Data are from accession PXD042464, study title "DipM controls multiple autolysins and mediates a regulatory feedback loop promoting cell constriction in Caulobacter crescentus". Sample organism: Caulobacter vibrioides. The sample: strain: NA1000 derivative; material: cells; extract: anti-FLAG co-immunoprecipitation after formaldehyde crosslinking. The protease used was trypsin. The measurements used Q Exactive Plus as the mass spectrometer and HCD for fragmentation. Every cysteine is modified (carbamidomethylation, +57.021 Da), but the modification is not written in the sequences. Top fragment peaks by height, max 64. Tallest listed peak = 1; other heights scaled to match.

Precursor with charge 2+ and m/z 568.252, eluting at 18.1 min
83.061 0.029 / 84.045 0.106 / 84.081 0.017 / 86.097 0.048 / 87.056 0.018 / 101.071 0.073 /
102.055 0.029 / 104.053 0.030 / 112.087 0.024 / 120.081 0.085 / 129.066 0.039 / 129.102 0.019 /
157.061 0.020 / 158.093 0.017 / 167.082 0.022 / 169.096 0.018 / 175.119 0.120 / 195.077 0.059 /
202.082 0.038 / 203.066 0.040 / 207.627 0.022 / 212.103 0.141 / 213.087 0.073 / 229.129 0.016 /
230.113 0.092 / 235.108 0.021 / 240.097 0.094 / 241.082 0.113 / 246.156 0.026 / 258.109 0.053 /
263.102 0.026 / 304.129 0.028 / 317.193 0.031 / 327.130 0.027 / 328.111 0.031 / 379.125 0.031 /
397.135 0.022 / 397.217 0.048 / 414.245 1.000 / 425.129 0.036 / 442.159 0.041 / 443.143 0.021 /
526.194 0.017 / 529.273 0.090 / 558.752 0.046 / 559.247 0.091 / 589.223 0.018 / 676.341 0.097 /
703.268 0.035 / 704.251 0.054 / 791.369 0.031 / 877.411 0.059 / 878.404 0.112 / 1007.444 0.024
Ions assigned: y_1 +R = 175.119 | y_2 +A = 246.156 | y_3 +A = 317.193 | y_4 +P = 414.245 | y_5 +D = 529.273 | y_6 +F = 676.341 | y_7 +N(deam) = 791.369 | y_8 +S = 878.404 | y_9 +E = 1007.444 | b_2 +QE = 258.109 | y_1-NH3 = 158.093 | y_2-NH3 = 229.129 | y_4-NH3 = 397.217 | b_2-H2O = 240.097 | b_2-NH3 = 241.082 | b_3-H2O = 327.130 | b_3-NH3 = 328.111 | b_4-H2O = 442.159 | b_4-NH3 = 443.143 | b_5-H2O = 589.223 | b_6-H2O = 704.251 | a_1 = 101.071 | a_2 = 230.113 | precursor-H2O++ = 559.247 | internal-PA = 169.096 | internal-SN(deam) = 203.066 | internal-DP = 213.087 | internal-N(deam)F-CO = 235.108 | internal-N(deam)F = 263.102 | immonium E-H2O = 84.045 | immonium E = 102.055 | immonium R-NH3 = 112.087 | immonium F = 120.081
Matches: {"QESN(deam)FDPAAR": "high, 99%"}
Share of listed intensity explained: 78% | Bonds covered: 9 of 9 | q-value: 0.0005 | Source protein: Soluble lytic murein transglycosylase SdpA (sdpA, A0A0H3C7P1) | Residues: 538-547 | Measured neutral mass: 1134.489 Da | Residues whose order the peaks leave open: none